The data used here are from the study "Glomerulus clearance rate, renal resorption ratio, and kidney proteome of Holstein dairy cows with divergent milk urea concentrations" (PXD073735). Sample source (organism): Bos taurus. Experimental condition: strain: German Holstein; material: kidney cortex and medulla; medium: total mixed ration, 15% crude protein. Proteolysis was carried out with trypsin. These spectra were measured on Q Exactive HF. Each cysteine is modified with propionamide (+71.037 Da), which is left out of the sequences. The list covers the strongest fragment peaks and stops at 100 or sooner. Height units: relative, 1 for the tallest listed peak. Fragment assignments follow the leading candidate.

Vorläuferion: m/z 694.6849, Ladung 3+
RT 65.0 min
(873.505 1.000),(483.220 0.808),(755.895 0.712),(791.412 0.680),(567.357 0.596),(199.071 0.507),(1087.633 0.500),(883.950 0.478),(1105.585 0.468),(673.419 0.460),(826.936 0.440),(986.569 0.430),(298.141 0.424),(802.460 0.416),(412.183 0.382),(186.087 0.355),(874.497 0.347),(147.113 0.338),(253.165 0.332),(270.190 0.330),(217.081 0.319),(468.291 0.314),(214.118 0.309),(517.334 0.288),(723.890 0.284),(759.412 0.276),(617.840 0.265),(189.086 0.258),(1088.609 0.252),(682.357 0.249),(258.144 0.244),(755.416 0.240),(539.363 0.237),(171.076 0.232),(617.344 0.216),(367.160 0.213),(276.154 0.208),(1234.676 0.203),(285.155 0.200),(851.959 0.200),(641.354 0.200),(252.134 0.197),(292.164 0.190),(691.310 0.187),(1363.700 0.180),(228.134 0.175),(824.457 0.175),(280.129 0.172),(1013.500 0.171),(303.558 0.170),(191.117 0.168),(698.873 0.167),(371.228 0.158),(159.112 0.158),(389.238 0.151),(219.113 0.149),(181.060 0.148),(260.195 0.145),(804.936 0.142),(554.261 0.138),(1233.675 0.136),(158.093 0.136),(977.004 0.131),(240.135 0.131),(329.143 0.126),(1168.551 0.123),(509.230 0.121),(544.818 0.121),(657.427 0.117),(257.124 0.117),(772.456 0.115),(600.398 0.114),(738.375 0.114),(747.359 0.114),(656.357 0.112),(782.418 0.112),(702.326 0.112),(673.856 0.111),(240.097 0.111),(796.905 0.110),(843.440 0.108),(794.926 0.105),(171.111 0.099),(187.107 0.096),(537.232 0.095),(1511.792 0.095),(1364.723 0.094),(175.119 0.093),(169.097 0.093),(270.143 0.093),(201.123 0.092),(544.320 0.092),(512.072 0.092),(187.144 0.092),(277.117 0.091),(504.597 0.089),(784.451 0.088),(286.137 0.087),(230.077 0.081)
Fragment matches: 147.113 y1 | 276.154 y2 | 389.238 y3 | 517.334 y4 | 673.419 y6 | 802.460 y7 | 873.505 y8 | 986.569 y9 | 1087.633 y10 | 544.320 y10^2 | 1234.676 y11 | 617.840 y11^2 | 1363.700 y12 | 682.357 y12^2 | 755.895 y13^2 | 791.412 y14^2 | 826.936 y15^2 | 883.950 y16^2 | 977.004 y18^2 | 217.081 b2 | 258.144 y2-H2O | 371.228 y3-H2O | 784.451 y7-H2O | 673.856 y12-NH3^2 | 723.890 y13-CH4SO^2 | 759.412 y14-CH4SO^2 | 782.418 y14-H2O^2 | 794.926 y15-CH4SO^2 | 199.071 b2-H2O | 298.141 b3-H2O | 412.183 b4-H2O | 483.220 b5-H2O | 554.261 b6-H2O | 189.086 a2 | 158.093 int. NA-CO | 159.112 int. SV-CO | 169.097 int. SV-H2O | 186.087 int. NA | 187.107 int. SV | 191.117 int. AF-CO | 214.118 int. VN | 219.113 int. AF | 257.124 int. NAA | 277.117 int. FE | 285.155 int. VNA | 286.137 int. EGV | 544.818 y10^2 M+1
Ranking:
1. ESVNAAFEM[Oxidation]TLAEGVKLEK (confidence 99%)
Mass error: -1.1 ppm | Share of listed intensity explained: 60% | Bonds covered: 17 of 18 | Observed mass: 2081.033 Da | Stretches of unproven order: G14-V15